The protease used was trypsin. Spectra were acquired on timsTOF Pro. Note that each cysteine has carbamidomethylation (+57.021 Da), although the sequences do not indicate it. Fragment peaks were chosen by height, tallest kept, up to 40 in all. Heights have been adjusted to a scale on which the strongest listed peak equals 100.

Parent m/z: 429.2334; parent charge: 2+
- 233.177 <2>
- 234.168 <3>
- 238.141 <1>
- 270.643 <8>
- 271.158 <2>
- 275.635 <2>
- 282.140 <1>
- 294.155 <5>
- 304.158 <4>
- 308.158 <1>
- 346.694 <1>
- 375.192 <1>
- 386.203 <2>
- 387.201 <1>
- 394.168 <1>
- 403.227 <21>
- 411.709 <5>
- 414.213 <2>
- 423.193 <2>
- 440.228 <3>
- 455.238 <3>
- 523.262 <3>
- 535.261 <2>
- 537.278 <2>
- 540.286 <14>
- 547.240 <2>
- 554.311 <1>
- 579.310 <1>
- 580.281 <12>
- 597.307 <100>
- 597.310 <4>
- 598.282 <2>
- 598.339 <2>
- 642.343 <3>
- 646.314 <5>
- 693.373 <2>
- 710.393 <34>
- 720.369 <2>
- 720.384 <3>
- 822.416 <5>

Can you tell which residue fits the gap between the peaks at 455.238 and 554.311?
A gap of 99.073 fits valine (V), residue mass 99.068.

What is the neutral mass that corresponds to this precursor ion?
Using (m/z − 1.00728) × 2, the mass is 856.452 Da.

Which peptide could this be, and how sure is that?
{"FLGHVER": 0.99}

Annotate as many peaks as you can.
270.64 = y4^2; 294.16 = GHV internal; 304.16 = y2; 346.69 = y6-18^2; 386.20 = y3-17; 403.23 = y3; 455.24 = b4; 523.26 = y4-17; 540.29 = y4; 554.31 = b5; 579.31 = y5-18; 580.28 = y5-17; 597.31 = y5; 693.37 = y6-17; 710.39 = y6

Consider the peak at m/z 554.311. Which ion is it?
The identity of the m/z 554.311 peak is b5: the first 5 residues (FLGHV), charge 1+.

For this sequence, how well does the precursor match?
Compared with the calculated m/z (429.2350), the error amounts to -3.8 ppm.

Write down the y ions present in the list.
y2, y3, y4, y5 and y6.